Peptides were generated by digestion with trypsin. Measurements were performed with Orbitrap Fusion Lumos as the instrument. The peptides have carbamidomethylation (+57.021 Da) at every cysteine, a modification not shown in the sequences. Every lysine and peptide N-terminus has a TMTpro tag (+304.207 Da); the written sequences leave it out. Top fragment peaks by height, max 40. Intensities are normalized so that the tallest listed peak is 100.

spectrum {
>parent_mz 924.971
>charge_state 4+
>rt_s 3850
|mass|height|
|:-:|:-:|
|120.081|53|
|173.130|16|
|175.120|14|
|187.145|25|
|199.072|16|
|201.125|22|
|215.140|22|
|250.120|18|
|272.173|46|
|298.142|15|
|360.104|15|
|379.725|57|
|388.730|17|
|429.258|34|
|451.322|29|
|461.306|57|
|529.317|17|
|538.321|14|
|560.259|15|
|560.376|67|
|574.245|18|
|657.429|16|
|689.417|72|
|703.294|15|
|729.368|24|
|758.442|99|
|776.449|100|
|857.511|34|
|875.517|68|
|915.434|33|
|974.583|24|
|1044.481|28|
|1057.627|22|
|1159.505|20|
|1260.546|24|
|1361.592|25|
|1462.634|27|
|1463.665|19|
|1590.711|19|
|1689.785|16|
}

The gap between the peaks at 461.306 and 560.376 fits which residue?
Delta = 99.070; match: valine (V) (residue mass 99.068).

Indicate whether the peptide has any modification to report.
No modifications to list.

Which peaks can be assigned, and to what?
175.120 y1 | 729.368 y7 | 915.434 y9 | 1044.481 y10 | 1159.505 y11 | 1260.546 y12 | 1361.592 y13 | 1462.634 y14 | 1590.711 y15 | 1689.785 y16 | 461.306 b2 | 560.376 b3 | 689.417 b4 | 776.449 b5 | 875.517 b6 | 974.583 b7 | 758.442 b5-H2O | 857.511 b6-H2O | 1057.627 b8-H2O | 173.130 internal VT-CO | 187.145 internal TI-CO | 201.125 internal VT | 215.140 internal TI | 360.104 internal EDD | 120.081 imm. F

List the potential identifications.
GVVESVVTIEDDFITVVQTTTDEGESGSHSVR
Reliability: 0.99

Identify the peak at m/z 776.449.
The signal at m/z 776.449 is annotated b5: the first 5 residues (GVVES), charge 1+.

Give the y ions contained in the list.
y1, y7, y9, y10, y11, y12, y13, y14, y15 and y16.

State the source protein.
Microtubule-associated protein 2 (Map2, P20357), residues 1285 to 1316.

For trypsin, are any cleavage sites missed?
None present.